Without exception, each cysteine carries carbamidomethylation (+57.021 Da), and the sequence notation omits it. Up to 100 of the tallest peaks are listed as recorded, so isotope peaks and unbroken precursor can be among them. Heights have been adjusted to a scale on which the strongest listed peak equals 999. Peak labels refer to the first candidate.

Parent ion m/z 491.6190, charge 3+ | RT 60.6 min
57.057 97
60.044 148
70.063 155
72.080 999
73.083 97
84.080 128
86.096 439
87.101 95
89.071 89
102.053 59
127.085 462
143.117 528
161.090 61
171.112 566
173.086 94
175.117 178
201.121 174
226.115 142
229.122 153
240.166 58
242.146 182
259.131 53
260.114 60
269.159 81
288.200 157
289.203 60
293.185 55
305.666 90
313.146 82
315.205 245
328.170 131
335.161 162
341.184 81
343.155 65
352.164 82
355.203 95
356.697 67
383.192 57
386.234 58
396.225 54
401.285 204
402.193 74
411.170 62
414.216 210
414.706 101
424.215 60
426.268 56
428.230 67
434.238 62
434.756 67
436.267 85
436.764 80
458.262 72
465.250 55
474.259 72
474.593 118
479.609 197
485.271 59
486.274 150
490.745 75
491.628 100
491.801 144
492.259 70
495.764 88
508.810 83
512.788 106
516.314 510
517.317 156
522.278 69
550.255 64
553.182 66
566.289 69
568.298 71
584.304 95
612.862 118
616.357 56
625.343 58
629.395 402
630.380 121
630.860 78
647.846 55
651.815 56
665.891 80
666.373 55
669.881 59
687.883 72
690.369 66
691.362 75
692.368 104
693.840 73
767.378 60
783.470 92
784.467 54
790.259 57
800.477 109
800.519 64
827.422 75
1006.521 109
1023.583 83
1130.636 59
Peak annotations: 175.12 = y1, 288.20 = y2, 401.29 = y3, 516.31 = y4, 629.40 = y5, 315.21 = y5++, 436.27 = y7++, 1130.64 = y10, 616.36 = y11++, 171.11 = b2, 242.15 = b3, 783.47 = y6-NH3, 396.23 = b5-H2O, 584.30 = b7-H2O, 827.42 = b9-NH3, 414.22 = b9-NH3++, 143.12 = a2, 60.04 = imm(S), 72.08 = imm(V), 86.10 = imm(L/I), 73.08 = imm(V) iso1, 289.20 = y2 iso1, 517.32 = y4 iso1, 784.47 = y6-NH3 iso1
Leading candidate: VAATASTAK(carb)LDLLR
How sure: high, 90%
Modified residues: carbamylation on K9 | Formula: C63H113N19O21 | Calculated monoisotopic mass: 1471.8358 Da | Mass error: -0.5 ppm | Bond coverage: 9 of 13 | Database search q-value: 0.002 | From protein: Quinone oxidoreductase-like protein (L484_020497, W9S0M4) | Observed mass: 1471.835 Da | Order not fixed by the main ion series: V1-A2, A5-T7, A8-K9

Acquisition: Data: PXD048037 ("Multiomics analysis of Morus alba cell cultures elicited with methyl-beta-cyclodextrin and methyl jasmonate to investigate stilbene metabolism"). Taxon: Morus alba. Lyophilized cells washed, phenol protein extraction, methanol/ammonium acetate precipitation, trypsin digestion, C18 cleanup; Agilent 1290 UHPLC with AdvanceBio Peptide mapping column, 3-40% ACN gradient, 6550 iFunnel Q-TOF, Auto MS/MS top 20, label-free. Protein cleavage by trypsin. How were the spectra acquired? On 6550 iFunnel Q-TOF LC/MS, using CID.